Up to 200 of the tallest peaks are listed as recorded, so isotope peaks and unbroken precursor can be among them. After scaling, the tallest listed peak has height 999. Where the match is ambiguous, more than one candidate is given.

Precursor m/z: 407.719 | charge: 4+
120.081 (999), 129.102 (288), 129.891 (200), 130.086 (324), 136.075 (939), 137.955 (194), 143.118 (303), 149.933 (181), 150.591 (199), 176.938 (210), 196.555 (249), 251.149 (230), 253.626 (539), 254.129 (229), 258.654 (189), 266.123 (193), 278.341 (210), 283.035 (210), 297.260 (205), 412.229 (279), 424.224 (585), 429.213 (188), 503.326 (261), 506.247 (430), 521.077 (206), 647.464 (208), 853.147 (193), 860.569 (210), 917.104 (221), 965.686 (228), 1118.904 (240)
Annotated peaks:
ion	m/z
imm(Y)	136.075
b7++	424.224
b4++	253.626
b4	506.247
y1-NH3	130.086
y1-H2O	129.102
y4	503.326
b4++ 13C	254.129
Peptide call: HRPDLIDYDSLRK
P(correct): 90%
Mods: none; Theoretical neutral mass: 1626.8478 Da; Bond coverage: 3 of 12; Protein: Actinin alpha 4 (ACTN4, A0A671W9K9); Residues: 261-273; Species: Sparus aurata

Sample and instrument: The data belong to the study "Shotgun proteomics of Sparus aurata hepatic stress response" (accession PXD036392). Sample from Sparus aurata. Sample conditions: material: liver; trial: hypoxia; time: 48 h. Proteins were digested with trypsin. The instrument used was Q Exactive.